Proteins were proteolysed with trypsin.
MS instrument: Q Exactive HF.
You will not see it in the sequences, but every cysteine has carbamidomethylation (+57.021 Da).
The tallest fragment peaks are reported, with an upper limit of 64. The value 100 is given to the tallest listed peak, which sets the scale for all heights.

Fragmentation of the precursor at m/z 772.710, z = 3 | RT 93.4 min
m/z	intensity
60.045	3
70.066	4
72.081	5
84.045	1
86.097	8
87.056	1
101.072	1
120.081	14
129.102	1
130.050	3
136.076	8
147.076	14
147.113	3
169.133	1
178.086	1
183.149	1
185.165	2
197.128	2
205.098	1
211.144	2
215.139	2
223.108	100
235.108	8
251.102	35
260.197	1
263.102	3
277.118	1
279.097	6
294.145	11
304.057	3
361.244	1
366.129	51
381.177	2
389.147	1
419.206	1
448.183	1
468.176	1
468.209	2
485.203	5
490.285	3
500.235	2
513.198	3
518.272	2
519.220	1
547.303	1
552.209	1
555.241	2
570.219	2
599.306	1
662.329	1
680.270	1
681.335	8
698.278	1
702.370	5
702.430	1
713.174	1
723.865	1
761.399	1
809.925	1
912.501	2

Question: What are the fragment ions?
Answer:
147.11: y1
260.20: y2
361.24: y3
490.29: y4
702.37: y6
912.50: y8
809.93: y15++
251.10: b2
366.13: b3
513.20: b4
570.22: b5
698.28: b7
129.10: y1-H2O
552.21: b5-H2O
680.27: b7-H2O
60.05: a1
223.11: a2
485.20: a4
183.15: internal PL-CO
205.10: internal FG
211.14: internal PL
215.14: internal TL
235.11: internal DF-CO
263.10: internal DF
279.10: internal YD
70.07: immonium P
72.08: immonium V
84.05: immonium E-H2O
86.10: immonium L/I
87.06: immonium N
120.08: immonium F
136.08: immonium Y

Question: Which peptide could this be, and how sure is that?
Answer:
1. SYDFGGAAIDNHGVPLPDETLK (confidence 0.99)
Probable second peptide in the scan: VPTSDVSVVDLVCR (2+), giving b2 197.13, b5 500.24, y4 547.30, b6 599.31, y5 662.33, y6 761.40